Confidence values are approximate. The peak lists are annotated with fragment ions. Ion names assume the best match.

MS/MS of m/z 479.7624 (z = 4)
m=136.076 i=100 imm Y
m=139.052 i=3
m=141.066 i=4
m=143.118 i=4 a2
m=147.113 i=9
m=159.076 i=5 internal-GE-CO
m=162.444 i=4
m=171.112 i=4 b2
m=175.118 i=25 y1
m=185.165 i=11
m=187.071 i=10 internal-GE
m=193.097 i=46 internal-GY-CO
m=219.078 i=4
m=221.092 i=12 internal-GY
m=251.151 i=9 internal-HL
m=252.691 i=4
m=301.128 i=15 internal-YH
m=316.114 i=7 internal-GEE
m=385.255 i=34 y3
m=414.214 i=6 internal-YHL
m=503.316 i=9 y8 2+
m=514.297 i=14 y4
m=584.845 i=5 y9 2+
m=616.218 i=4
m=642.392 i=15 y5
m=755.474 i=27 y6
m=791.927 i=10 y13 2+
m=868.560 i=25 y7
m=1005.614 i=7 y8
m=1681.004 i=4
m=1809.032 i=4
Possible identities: {"LGYGEEVYHLLKEPLR": "99%"}
Molecular formula: C89H138N22O25; Monoisotopic mass: 1915.0203 Da; Mass error: +0.1 ppm; Matched intensity: 88%; Bond coverage: 10 of 15; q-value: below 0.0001; Protein: Glutamate dehydrogenase (rocG, A0A0B6AKE7); Residues: 38-53; Neutral mass: 1915.020 Da

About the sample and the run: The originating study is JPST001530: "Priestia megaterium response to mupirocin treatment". The sample was sourced from Priestia megaterium NBRC 15308 = ATCC 14581. Sample details: strain: NBRC 15308 (ATCC 14581). The protease here was trypsin. The spectra were recorded on Q Exactive.